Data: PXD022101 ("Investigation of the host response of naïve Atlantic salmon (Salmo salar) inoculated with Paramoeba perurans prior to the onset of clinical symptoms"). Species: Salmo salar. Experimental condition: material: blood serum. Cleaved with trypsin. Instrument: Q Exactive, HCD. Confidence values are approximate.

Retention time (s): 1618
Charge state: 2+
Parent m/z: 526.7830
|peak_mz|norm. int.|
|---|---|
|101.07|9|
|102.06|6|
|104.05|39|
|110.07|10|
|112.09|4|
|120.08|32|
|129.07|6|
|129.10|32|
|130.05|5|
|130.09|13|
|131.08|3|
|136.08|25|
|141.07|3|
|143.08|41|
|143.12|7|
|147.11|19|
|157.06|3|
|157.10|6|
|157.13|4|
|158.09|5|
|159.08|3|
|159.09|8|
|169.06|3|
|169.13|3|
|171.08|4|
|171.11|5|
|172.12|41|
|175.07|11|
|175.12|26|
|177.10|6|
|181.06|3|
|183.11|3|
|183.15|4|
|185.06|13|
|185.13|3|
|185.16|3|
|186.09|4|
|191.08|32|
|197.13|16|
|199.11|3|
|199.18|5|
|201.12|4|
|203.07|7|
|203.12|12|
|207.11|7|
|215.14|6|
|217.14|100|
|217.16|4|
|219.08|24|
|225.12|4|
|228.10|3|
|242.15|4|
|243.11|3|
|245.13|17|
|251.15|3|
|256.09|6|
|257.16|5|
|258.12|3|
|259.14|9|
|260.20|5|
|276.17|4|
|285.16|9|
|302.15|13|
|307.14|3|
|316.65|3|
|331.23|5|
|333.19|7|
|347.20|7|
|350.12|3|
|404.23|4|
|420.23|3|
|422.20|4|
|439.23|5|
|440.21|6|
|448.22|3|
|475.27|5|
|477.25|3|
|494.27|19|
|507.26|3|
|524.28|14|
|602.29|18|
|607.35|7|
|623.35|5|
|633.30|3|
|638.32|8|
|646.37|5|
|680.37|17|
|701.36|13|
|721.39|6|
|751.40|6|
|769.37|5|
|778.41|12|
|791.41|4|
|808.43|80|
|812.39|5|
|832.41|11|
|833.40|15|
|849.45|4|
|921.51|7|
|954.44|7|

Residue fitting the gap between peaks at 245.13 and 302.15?
The step is 57.02; glycine (G) has residue mass 57.02 and matches it.

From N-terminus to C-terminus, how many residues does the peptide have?
10 residues in total.

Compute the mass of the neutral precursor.
From (m/z − 1.00728) × 2 we get 1051.551 Da.

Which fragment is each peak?
175.12 (y1); 524.28 (y4); 623.35 (y5); 680.37 (y6); 751.40 (y7); 808.43 (y8); 921.51 (y9); 245.13 (b2); 302.15 (b3); 791.41 (b8); 158.09 (y1-NH3); 507.26 (y4-NH3); 217.14 (a2); 186.09 (internal GAG); 242.15 (internal LGA); 285.16 (internal GAGV); 104.05 (imm(M)); 112.09 (imm(R-NH3)); 136.08 (imm(Y))

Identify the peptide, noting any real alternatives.
MLGAGVYVSR - secure, 99%
Looks chimeric with: SMMVYYTR/2 at m/z 525.74, with 219.08 (b2); 276.17 (y2); 350.12 (b3); 439.23 (y3); 602.29 (y4); 701.36 (y5)